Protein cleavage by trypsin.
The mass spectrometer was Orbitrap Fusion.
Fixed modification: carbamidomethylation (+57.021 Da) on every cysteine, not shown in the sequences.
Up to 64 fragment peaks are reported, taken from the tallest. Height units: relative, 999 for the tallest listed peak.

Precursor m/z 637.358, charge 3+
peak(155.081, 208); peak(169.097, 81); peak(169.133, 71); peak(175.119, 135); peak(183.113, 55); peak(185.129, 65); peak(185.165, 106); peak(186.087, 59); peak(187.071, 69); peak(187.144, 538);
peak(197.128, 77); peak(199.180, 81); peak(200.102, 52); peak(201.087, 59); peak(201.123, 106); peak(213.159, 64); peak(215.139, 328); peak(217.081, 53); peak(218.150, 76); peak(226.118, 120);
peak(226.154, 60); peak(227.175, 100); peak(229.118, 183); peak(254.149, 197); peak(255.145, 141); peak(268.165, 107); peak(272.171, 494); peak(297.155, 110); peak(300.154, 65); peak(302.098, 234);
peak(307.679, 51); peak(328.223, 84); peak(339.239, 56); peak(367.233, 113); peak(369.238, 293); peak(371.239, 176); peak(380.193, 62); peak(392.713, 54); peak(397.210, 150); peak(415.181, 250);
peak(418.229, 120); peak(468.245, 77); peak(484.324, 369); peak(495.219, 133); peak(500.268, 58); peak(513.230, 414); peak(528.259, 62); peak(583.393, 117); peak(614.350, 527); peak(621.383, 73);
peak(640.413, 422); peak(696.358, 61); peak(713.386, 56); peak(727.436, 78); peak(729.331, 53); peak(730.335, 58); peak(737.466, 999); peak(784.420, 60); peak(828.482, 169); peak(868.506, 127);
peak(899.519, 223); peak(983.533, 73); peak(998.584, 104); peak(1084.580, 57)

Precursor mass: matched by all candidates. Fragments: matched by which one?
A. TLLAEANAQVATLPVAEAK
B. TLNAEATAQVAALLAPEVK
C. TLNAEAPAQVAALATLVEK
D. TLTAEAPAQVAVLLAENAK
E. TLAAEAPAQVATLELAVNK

A: TLLAEANAQVATLPVAEAK. b and y ions matched: 12 for A, 1 for B, 1 for C, 2 for D and 1 for E.

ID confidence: 99%
Peak labels:
* 187.144 = a2
* 197.128 = b2-H2O
* 201.123 = y2-NH3
* 215.139 = b2
* 218.150 = y2
* 268.165 = internal PVA
* 307.679 = y6²⁺
* 328.223 = b3
* 397.210 = internal PVAE
* 418.229 = y4
* 468.245 = internal PVAEA
* 500.268 = y5-NH3
* 614.350 = y6
* 696.358 = b7-NH3
* 713.386 = b7
* 727.436 = y7
* 784.420 = b8
* 828.482 = y8
* 899.519 = y9
* 998.584 = y10
Probably mixed in: IDADLPAGATDMPGVIVPR (3+), giving y1 175.119, b2 229.118, y2 272.171, b3 300.154, y3 371.239, b4 415.181, y4 484.324, y5 583.393, y6 640.413, y7 737.466, y8 868.506, y9 983.533, y10 1084.580